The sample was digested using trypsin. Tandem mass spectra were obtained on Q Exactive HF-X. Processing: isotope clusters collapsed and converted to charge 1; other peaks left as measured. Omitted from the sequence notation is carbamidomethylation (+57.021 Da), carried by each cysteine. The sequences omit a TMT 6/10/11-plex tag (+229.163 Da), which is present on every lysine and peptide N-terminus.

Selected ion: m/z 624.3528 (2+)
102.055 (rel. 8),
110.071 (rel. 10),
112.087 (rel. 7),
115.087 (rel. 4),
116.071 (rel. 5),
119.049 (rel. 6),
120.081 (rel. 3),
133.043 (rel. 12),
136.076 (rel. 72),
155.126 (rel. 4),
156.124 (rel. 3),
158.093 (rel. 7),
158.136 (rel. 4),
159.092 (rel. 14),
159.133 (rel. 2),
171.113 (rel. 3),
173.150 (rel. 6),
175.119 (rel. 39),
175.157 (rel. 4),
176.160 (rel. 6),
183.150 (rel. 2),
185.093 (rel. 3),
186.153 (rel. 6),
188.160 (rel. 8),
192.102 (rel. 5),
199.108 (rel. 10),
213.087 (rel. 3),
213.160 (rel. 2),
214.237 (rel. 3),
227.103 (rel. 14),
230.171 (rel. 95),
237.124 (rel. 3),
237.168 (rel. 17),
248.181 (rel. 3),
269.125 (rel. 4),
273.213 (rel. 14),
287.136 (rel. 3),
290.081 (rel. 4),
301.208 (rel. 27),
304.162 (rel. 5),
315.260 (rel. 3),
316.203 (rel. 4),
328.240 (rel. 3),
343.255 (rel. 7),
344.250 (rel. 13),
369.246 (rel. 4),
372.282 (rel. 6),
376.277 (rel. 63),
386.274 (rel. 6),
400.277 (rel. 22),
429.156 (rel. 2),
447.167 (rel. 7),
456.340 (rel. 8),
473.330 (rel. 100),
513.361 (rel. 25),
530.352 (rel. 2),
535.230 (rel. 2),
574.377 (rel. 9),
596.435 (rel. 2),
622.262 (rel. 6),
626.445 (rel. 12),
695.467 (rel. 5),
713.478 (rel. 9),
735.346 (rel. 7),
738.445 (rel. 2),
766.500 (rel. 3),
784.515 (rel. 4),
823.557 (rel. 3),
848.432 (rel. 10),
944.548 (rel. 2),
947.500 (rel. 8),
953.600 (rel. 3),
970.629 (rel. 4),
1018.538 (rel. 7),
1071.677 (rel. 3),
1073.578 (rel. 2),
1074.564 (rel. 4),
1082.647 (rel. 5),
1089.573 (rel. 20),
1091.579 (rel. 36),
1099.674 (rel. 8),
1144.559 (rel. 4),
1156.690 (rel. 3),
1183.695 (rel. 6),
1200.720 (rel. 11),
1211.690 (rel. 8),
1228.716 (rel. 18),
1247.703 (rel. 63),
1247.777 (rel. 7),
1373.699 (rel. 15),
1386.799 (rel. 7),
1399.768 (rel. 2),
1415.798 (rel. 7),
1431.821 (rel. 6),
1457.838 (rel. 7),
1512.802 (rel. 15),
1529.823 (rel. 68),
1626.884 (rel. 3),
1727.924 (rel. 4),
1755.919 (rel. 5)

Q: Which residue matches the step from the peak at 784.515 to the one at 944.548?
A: With a residue mass of 160.031, cysteine (C) with carbamidomethylation matches the gap of 160.033.

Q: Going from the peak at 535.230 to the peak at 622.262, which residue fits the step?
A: The residue mass of serine (S) is 87.032, which matches the gap of 87.032.

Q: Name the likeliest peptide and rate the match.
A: AVLISACER, very high, 99%

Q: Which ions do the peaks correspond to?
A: 102.055 is immonium E; 112.087 is immonium R-NH3; 133.043 is immonium C(cam); 158.093 is y(1)-NH3; 175.119 is y(1); 230.171 is whole tag; 273.213 is a(1); 287.136 is y(2)-NH3; 301.208 is b(1); 304.162 is y(2); 372.282 is a(2); 400.277 is b(2); 447.167 is y(3)-NH3; 513.361 is b(3); 535.230 is y(4); 622.262 is y(5); 626.445 is b(4); 695.467 is b(5)-H2O; 713.478 is b(5); 735.346 is y(6); 766.500 is b(6)-H2O; 784.515 is b(6); 848.432 is y(7); 944.548 is b(7); 947.500 is y(8); 1247.703 is p